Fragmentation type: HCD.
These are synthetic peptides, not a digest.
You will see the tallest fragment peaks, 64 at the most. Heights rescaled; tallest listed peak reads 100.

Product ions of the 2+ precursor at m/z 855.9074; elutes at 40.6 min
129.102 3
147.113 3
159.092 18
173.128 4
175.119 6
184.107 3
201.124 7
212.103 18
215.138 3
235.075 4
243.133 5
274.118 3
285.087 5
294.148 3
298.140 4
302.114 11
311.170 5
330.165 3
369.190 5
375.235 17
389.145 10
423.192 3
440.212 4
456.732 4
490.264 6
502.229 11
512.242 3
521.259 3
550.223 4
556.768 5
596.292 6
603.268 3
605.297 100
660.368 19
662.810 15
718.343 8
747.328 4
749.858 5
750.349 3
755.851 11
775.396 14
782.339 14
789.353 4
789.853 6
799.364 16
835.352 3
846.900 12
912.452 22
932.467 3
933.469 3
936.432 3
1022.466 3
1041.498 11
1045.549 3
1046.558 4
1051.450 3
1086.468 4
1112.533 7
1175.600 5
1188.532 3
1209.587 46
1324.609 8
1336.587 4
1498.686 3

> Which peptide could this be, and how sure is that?
LSWDPAEHDGIDSLR (0.99)

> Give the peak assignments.
159.092 W immonium; 173.128 a2+; 175.119 y1+; 201.124 b2+; 274.118 internal SW; 298.140 internal PAE; 302.114 internal WD; 369.190 b3-H2O+; 375.235 y3+; 389.145 internal SWD; 456.732 y8++; 490.264 y4+; 502.229 b4+; 512.242 y9-H2O++; 550.223 internal PAEHD; 556.768 y10++; 596.292 y11-H2O++; 605.297 y11++; 660.368 y6+; 662.810 y12++; 755.851 y13++; 775.396 y7+; 799.364 b7+; 846.900 precursor-H2O++; 912.452 y8+; 1041.498 y9+; 1051.450 b9+; 1112.533 y10+; 1209.587 y11+; 1324.609 y12+; 1336.587 b12+

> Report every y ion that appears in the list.
y1, y3, y4, y6, y7, y8, y9, y10, y11, y12 and y13.

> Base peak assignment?
m/z 605.297 is assigned as y11++, that is, the last 11 residues (PAEHDGIDSLR), charge 2+.

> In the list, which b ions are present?
b2, b4, b7, b9 and b12.

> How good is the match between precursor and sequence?
The m/z calculates to 855.9077, so the error is -0.4 ppm.